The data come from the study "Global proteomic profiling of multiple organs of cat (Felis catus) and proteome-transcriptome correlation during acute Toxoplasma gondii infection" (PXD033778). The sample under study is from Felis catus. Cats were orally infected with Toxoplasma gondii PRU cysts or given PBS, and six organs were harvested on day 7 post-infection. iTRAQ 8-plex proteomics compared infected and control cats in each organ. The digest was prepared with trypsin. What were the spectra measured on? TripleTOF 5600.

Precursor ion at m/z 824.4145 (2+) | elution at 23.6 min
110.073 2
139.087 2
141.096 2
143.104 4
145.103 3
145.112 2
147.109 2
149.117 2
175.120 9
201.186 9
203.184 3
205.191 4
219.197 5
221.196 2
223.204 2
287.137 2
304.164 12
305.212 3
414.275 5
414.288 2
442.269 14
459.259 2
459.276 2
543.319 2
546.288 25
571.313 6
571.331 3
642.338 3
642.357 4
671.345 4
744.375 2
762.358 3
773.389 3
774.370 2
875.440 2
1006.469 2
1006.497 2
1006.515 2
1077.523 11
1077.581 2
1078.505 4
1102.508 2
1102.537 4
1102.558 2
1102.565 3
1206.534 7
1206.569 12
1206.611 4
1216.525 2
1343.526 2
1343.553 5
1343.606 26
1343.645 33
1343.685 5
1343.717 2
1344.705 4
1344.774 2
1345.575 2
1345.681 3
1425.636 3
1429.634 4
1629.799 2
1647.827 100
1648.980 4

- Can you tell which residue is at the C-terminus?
  That is arginine (R).

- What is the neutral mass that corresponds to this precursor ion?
  The m/z less the proton mass (1.00728), all multiplied by 2, is 1646.814 Da.

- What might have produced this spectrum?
  (itraq8)-HEAMITDLEER (99%)

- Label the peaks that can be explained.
  immonium H 110.073, y1 175.120, y2-NH3 287.137, y2 304.164, whole tag 305.212, a1 414.275, b1 442.269, a2 543.319, y4 546.288, b2 571.313, b3 642.357, y6 762.358, b4 773.389, y7 875.440, y8 1006.497, y9 1077.523, b7 1102.558, y10 1206.569, precursor 1647.827